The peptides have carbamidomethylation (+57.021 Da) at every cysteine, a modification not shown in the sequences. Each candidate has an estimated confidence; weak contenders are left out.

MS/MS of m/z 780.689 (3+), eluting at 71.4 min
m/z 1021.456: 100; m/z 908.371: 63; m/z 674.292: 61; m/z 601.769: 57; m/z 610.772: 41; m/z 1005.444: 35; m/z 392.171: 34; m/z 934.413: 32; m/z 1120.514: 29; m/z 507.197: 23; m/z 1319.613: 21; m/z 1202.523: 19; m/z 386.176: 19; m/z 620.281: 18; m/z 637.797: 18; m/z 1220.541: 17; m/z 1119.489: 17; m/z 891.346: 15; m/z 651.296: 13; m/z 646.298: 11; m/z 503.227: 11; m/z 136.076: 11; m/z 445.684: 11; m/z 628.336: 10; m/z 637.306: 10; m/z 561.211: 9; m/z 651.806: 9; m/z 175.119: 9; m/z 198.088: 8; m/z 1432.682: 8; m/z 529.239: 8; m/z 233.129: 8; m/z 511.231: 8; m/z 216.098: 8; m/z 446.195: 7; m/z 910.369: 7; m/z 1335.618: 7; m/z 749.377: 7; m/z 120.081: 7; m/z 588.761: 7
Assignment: REDCLPYANTVLQCLDGCR
Probability correct: 99%
Modifications: only the fixed ones; Explained intensity: 88%; Backbone bonds with an ion: 13 of 18; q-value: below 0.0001; Taxon: Mus musculus
Labelled peaks:
136.076: Y immonium
175.119: y1
198.088: internal-NT-H2O
216.098: internal-NT
386.176: b6 2+
392.171: y3
445.684: y7-H2O 2+
503.227: b8 2+
507.197: y4
511.231: y8 2+
561.211: b4
601.769: b10-H2O 2+
610.772: b10 2+
620.281: y5
646.298: a5
651.296: b11-H2O 2+
674.292: b5
891.346: y7-NH3
908.371: y7
934.413: b7
1005.444: b8
1021.456: y8
1119.489: b9
1120.514: y9
1202.523: b10-H2O
1220.541: b10
1319.613: b11
1335.618: y11
1432.682: b12

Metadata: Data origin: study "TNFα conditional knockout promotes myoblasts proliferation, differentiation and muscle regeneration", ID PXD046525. Organism of origin: Mus musculus. The sample: material: primary myoblasts; genotype: floxed control (Tnf flox); time: 2 days differentiation; extract: cytoplasmic protein fraction. The proteins had been digested by trypsin. Mass spectrometer Orbitrap Exploris 480, fragmentation HCD.